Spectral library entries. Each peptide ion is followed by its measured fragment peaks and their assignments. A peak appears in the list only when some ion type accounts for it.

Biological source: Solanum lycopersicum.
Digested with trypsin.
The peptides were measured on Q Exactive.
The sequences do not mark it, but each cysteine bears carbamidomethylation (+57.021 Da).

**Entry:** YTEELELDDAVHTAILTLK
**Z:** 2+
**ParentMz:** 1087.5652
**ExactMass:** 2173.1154
(129.102 : 0.28) (y1-H2O+), (147.113 : 0.77) (y1+), (215.139 : 0.20) (internal LT)
(231.096 : 0.29) (internal TE), (247.108 : 0.27) (b2-H2O+), (259.095 : 0.21) (internal EE)
(265.118 : 0.24) (b2+), (360.142 : 0.38) (internal TEE), (361.246 : 0.69) (y3+)
(376.150 : 0.38) (b3-H2O+), (473.225 : 0.27) (internal TEEL), (474.330 : 0.30) (y4+)
(523.204 : 0.93) (b4+), (658.453 : 0.31) (y6+), (759.496 : 0.36) (y7+)
(896.558 : 0.91) (y8+), (1066.673 : 0.28) (y10+), (1181.707 : 0.35) (y11+)
(1296.720 : 0.91) (y12+), (1409.791 : 1.00) (y13+), (1538.842 : 1.00) (y14+)
ID confidence: high

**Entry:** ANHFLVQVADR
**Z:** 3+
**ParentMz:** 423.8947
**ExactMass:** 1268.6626
(110.071 : 0.24) (imm H), (120.081 : 0.92) (imm F), (158.092 : 0.26) (a2+)
(175.119 : 1.00) (y1+), (290.147 : 0.10) (y2+), (323.147 : 0.36) (b3+)
(361.184 : 0.62) (y3+), (460.253 : 0.73) (y4+), (470.216 : 0.39) (b4+)
(571.284 : 0.37) (y5-NH3+), (583.298 : 0.43) (b5+), (588.310 : 0.32) (y5+)
(682.369 : 0.10) (b6+)
ID confidence: high